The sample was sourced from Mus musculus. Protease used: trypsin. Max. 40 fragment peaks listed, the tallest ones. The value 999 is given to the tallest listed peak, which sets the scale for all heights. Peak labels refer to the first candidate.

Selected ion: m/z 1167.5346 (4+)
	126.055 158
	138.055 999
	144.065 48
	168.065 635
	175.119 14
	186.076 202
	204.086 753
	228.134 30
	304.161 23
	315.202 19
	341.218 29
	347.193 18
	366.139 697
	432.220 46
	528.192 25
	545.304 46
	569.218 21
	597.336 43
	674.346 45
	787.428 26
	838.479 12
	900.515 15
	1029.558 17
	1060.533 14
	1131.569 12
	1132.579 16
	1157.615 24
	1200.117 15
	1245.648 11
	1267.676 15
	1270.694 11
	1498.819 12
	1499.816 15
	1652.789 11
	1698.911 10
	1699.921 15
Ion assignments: no assignments
Peptide: none found